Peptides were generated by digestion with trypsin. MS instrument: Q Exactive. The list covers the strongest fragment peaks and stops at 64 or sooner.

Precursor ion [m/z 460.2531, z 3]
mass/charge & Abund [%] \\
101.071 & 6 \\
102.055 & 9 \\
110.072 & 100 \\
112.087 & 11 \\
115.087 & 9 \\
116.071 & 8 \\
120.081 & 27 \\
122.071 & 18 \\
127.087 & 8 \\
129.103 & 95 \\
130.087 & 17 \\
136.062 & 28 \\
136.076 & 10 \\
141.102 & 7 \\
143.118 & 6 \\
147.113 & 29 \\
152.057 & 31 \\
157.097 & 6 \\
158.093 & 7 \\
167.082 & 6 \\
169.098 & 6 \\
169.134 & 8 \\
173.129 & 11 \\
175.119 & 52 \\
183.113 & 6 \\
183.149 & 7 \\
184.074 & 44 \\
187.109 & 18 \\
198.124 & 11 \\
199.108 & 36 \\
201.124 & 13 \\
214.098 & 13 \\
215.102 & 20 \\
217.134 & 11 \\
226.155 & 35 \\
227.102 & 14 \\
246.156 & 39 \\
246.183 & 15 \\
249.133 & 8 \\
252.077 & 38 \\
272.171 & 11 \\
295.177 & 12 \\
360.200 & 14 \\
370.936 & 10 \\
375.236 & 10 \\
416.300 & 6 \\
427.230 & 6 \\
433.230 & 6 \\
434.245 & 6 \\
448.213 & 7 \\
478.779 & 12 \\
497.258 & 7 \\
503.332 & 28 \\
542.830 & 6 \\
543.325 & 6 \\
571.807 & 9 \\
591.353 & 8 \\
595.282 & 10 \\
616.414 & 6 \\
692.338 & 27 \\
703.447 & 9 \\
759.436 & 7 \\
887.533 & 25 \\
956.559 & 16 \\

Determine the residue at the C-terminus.
The residue is lysine (K).

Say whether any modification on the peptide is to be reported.
Yes. To report: phosphorylation on S4.

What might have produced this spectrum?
{"VPKS(ph)PSSLSLRK": 0.98}

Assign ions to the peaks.
112.087 = imm(R-NH3), 129.103 = y1-H2O, 130.087 = y1-NH3, 147.113 = y1, 169.134 = a2, 246.156 = b5-H3PO4++, 416.300 = y3, 427.230 = y11+++, 478.779 = y9-H3PO4++, 503.332 = y4, 542.830 = y10-H3PO4++, 591.353 = y11-H3PO4++, 616.414 = y5, 703.447 = y6, 887.533 = y8, 956.559 = y9-H3PO4